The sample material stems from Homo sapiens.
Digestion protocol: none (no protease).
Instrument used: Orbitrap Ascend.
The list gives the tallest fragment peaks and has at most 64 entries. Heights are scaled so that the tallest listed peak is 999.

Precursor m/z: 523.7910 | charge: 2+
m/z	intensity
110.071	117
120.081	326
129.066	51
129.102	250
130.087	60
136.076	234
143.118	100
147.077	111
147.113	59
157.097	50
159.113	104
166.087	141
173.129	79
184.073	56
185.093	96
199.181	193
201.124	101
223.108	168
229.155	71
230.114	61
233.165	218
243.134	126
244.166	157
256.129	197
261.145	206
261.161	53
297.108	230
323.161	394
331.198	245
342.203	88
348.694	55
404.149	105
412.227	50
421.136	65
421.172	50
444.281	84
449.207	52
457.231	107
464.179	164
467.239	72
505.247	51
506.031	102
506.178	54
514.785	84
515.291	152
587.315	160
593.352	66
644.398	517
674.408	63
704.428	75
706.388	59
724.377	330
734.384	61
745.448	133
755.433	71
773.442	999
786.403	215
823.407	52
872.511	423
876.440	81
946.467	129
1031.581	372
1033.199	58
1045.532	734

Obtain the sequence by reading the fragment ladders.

The uncharged mass of the precursor at m/z 523.7910 (2+) is 1045.567 Da.

The y ladder begins at 19.018 (water plus a proton) and is read from the C-terminus:
y1 147.113: +128.095 = K
y2 244.166: +97.053 = P
y3 331.198: +87.032 = S
y4 444.281: +113.083 = L/I
y6 644.398: +200.117 = a gap consistent with L/I + S, or T + V
y7 773.442: +129.044 = E
y8 872.511: +99.069 = V
What remains between the final y ion and the whole peptide (MH+)? 174.06 = a gap consistent with A + C, or S + S

Partial sequence: [174.06]VE[200.117]LSPK. Each L may be isoleucine.

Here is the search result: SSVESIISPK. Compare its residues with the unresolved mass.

174.06 Da is SS, whose residues add up to 174.064.
200.117 Da is SI, whose residues add up to 200.116.
The peptide's calculated mass is 1045.566 Da.

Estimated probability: 99%
Fragment annotation: 147.113 [y1], 244.166 [y2], 331.198 [y3], 444.281 [y4], 644.398 [y6], 773.442 [y7], 872.511 [y8], 129.102 [y1-18], 130.087 [y1-17], 755.433 [y7-18], 256.129 [b3-18], 147.077 [a2], 514.785 [precursor-18^2]